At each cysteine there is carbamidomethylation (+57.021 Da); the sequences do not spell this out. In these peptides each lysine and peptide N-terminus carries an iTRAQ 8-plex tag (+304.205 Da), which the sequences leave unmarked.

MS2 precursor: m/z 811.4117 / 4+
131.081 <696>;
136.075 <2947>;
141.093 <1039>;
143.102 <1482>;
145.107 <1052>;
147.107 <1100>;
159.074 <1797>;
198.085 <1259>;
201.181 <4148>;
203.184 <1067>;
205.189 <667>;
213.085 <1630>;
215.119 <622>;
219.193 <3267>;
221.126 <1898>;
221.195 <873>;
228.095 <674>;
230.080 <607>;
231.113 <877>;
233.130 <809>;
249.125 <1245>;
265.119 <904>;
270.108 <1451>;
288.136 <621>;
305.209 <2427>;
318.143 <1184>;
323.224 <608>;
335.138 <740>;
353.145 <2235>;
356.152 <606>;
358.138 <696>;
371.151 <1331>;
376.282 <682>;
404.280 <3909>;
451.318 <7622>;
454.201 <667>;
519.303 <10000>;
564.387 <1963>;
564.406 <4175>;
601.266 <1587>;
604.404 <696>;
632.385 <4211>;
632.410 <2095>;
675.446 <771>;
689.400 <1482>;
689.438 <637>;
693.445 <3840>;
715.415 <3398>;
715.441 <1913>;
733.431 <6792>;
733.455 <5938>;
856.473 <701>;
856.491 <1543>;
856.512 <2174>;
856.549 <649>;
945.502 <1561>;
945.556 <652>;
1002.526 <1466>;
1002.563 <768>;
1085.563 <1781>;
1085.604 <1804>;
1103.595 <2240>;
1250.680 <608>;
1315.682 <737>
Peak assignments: 451.32 is y_1 +K, 564.41 is y_2 +L, 693.45 is y_3 +E, 856.51 is y_4 +Y, 404.28 is b_1 +V, 519.30 is b_2 +D, 632.39 is b_3 +L, 733.43 is b_4 +T, 945.50 is b_6 +PD, 1002.53 is b_7 +G, 1103.60 is b_8 +T, 1250.68 is b_9 +F, 675.45 is y_3-H2O, 715.44 is b_4-H2O, 1085.56 is b_8-H2O, 376.28 is a_1, 604.40 is a_3, 131.08 is int GT-CO, 159.07 is int GT, 213.09 is int PD, 231.11 is int TF-H2O, 249.13 is int TF, 270.11 is int PDG, 358.14 is int DNQ, 136.08 is immonium Y
Proposed sequence: VDLTPDGTFTFSASAGSADNQYELK
Probability correct: 99%
Chemical formula: C129[13C]14H220N34[15N]2O49 | Share of listed intensity explained: 54% | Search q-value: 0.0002 | Order not fixed by the main ion series: P5-D6, T10-Q21

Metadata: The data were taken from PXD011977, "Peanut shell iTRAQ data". Origin (species): Arachis hypogaea. Cleavage enzyme: trypsin. These spectra were measured on TripleTOF 5600.